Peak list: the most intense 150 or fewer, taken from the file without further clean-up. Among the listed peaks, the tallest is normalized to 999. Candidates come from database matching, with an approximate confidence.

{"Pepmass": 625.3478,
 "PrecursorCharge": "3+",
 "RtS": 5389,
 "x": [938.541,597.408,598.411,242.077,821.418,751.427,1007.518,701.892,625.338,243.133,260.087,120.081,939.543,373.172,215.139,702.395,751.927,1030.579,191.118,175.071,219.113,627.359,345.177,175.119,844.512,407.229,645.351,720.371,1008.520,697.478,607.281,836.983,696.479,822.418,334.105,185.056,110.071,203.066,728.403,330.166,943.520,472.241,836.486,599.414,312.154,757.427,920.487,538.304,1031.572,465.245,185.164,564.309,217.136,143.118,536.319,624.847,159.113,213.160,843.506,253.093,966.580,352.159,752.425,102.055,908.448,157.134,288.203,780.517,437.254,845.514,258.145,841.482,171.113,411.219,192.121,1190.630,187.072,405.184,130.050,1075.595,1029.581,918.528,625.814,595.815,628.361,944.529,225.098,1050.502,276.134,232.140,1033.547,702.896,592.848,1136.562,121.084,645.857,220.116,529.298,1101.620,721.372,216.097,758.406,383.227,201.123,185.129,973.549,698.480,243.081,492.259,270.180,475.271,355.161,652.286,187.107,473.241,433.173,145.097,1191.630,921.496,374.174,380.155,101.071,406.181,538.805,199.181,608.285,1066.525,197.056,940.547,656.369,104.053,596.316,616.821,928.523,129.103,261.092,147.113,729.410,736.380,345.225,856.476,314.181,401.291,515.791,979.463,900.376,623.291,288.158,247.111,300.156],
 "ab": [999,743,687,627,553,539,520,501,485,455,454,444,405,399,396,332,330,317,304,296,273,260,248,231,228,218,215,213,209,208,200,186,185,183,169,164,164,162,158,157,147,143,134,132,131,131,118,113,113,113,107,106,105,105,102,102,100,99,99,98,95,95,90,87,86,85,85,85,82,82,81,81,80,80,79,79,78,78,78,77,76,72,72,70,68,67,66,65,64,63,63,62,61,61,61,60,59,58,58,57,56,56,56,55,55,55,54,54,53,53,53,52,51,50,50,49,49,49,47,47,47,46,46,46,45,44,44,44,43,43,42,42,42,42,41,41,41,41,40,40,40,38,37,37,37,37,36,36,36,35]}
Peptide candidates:
- DSGLVIVDHPLTPVQQR	probable
Modifications: none
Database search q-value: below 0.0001
Precursor neutral mass: 1873.022 Da
Order not fixed by the main ion series: D1-S2, P13-Q16
Identified fragments: 101.071 [immonium Q] | 110.071 [immonium H] | 175.071 [a2] | 175.119 [y1] | 185.056 [b2-18] | 203.066 [b2] | 242.077 [b3-18] | 243.081 [b3-18 13C] | 258.145 [internal SGL] | 260.087 [b3] | 261.092 [b3 13C] | 270.180 [internal GLV] | 314.181 [y5^2] | 345.177 [a4] | 352.159 [internal VDH] | 355.161 [b4-18] | 373.172 [b4] | 374.174 [b4 13C] | 465.245 [internal IVDH] | 472.241 [b5] | 473.241 [b5 13C] | 529.298 [y9-18^2] | 538.304 [y9^2] | 538.805 [y9^2 13C] | 595.815 [y10^2] | 596.316 [y10^2 13C] | 625.338 [precursor^3] | 627.359 [y5] | 628.361 [y5 13C] | 645.351 [y11^2] | 645.857 [y11^2 13C] | 701.892 [y12^2] | 702.395 [y12^2 13C] | 702.896 [y12^2 13C2] | 728.403 [y6] | 729.410 [y6 13C] | 751.427 [y13^2] | 751.927 [y13^2 13C] | 752.425 [y13^2 13C2] | 836.486 [y15^2] | 836.983 [y15^2 13C] | 841.482 [y7] | 938.541 [y8] | 939.543 [y8 13C] | 940.547 [y8 13C2] | 1075.595 [y9] | 1190.630 [y10] | 1191.630 [y10 13C]
Probably mixed in: LESVTLDM(ox)LGR, 2+, precursor 625.32. Ions: 232.140 [y2] | 243.133 [b2] | 330.166 [b3] | 345.225 [y3] | 492.259 [y4] | 720.371 [y6] | 821.418 [y7] | 920.487 [y8] | 1007.518 [y9] | 1136.562 [y10]

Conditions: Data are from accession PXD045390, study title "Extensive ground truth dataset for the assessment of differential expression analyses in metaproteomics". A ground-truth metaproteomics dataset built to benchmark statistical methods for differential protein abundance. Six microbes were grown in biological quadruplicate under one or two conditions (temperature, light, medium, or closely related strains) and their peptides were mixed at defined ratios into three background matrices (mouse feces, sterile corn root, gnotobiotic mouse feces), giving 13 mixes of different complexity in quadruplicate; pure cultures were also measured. Proteins were cut into peptides with trypsin. Data were collected with HCD fragmentation on Orbitrap Exploris 480.